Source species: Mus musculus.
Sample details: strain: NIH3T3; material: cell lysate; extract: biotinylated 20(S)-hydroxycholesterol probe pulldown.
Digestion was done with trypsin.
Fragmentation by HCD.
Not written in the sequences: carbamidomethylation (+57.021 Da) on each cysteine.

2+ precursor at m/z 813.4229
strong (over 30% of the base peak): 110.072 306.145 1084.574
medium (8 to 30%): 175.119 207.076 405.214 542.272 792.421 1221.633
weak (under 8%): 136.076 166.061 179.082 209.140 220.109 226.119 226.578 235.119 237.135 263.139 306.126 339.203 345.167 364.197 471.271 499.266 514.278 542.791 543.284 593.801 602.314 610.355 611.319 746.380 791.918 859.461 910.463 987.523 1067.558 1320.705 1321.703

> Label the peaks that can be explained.
110.072 -> immonium H | 136.076 -> immonium Y | 175.119 -> y1 | 179.082 -> a1 | 207.076 -> b1 | 209.140 -> int VH-CO | 226.119 -> int PQ | 235.119 -> int HP | 237.135 -> int VH | 306.145 -> b2 | 339.203 -> int PQI | 405.214 -> b3 | 514.278 -> a4 | 542.272 -> b4 | 542.791 -> y10++ | 602.314 -> y11-H2O++ | 610.355 -> int PQISAL | 611.319 -> y11++ | 746.380 -> y7 | 859.461 -> y8 | 987.523 -> y9 | 1084.574 -> y10 | 1221.633 -> y11 | 1320.705 -> y12

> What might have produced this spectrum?
(carb)-YVVHPQISALNADR
Confidence: high, 90%